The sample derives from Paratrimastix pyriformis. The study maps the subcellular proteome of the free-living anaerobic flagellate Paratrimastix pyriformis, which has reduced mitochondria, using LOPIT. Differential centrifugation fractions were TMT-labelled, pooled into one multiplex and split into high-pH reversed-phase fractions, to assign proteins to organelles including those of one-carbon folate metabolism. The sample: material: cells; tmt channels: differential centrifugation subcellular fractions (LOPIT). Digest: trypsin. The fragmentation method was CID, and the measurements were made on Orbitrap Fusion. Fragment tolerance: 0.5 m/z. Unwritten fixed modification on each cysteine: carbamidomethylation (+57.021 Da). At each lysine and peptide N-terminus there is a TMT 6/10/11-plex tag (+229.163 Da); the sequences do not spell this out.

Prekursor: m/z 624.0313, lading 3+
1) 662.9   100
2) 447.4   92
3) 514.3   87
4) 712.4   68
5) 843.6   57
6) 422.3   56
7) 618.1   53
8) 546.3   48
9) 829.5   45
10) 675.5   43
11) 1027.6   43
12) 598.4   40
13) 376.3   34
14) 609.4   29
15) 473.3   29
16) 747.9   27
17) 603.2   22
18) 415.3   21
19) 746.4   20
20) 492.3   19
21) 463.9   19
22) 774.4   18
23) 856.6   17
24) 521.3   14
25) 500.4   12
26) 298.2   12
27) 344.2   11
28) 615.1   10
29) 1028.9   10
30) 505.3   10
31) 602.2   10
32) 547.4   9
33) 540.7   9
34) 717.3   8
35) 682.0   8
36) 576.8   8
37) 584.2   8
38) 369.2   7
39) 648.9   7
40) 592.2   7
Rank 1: RTAEAAPTPAEVAK
Posterior probability: 0.99
Elemental formula: C76[13C]8H142N20[15N]2O25
Monoisotopic mass: 1869.0726 Da
Mass error: -0.3 ppm
Explained intensity: 79%
Bond coverage: 8 of 13
Protein: Uncharacterized protein (PAPYR_4181, A0ABQ8UR10)
Organism: Paratrimastix pyriformis
Matched peaks:
- b11++, 662.9
- y2, 447.4
- b8++, 514.3
- b12++, 712.4
- y6, 843.6
- y6++, 422.3
- precursor-H2O+++, 618.1
- y3, 546.3
- b6, 829.5
- y4, 675.5
- b8, 1027.6
- b10++, 598.4
- y1, 376.3
- b13++, 747.9
- b6++, 415.3
- y5, 746.4
- b7++ or y7-H2O++, 463.9
- y8++, 521.3
- b4++, 344.2
- b8-H2O++, 505.3
- y3 M+1, 547.4
- y10++, 592.2